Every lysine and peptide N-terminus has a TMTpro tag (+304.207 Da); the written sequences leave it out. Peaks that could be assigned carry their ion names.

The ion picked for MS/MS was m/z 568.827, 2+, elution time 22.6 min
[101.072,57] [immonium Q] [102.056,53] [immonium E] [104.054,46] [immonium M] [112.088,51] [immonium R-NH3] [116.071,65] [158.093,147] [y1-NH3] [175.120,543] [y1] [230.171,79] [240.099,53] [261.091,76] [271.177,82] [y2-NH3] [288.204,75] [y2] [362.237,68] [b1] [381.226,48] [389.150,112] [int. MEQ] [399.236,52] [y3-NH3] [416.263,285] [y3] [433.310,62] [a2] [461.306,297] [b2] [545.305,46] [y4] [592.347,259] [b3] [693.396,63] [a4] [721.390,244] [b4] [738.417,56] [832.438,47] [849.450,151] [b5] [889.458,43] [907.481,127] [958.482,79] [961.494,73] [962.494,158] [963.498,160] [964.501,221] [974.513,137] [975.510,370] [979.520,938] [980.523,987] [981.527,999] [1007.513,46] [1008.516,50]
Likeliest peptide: GVMEQLR
ID confidence: almost certain, 99%
Lower-ranked matches: n/a
Calculated mass: 1135.6344 Da | Share of listed intensity explained: 36% | Backbone bonds with an ion: 6 of 6 | From protein: Xanthine dehydrogenase/oxidase (Xdh, Q00519) | Residues: 331-337 | Taxon: Mus musculus | Precursor neutral mass: 1135.639 Da | Residues the ladder does not order: none

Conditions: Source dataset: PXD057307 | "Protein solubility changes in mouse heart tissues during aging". The origin of the sample is Mus musculus. The sample: material: heart tissue; fraction: 31. The protein sample was treated with trypsin for digestion. MS instrument: Q Exactive HF | fragmentation: HCD.